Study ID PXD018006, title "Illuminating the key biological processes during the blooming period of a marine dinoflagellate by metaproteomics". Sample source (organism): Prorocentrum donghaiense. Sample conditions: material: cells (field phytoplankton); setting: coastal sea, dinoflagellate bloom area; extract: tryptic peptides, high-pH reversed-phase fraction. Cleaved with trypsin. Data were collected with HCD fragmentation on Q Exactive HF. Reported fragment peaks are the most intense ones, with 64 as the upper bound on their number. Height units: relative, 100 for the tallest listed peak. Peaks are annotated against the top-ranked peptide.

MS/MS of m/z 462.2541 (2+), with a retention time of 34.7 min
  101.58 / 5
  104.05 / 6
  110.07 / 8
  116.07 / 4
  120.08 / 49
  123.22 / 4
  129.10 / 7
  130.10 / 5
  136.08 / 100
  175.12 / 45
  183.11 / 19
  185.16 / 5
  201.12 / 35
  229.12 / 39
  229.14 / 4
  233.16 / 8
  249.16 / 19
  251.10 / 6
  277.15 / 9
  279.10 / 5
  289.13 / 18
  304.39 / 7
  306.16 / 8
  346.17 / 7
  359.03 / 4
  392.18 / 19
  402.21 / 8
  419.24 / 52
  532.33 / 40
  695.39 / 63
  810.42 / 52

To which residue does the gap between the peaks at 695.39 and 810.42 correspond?
gap=115.03; residue=aspartate (D); residue mass=115.03

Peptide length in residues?
A total of 7 residues.

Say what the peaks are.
[(175.12, "y1"), (306.16, "y2"), (419.24, "y3"), (532.33, "y4"), (695.39, "y5"), (810.42, "y6"), (229.12, "b2"), (392.18, "b3"), (289.13, "y2-NH3"), (402.21, "y3-NH3"), (201.12, "a2"), (249.16, "int(YI-CO)"), (251.10, "int(DY-CO)"), (277.15, "int(YI)"), (279.10, "int(DY)"), (104.05, "immonium M"), (136.08, "immonium Y")]

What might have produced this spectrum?
IDYIIMR [95%]; alternatively IDYILMR [5%]
These differ only by I and L, which have the same mass.

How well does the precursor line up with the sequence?
The calculated m/z equals 462.2546; accordingly, the error equals -1.1 ppm.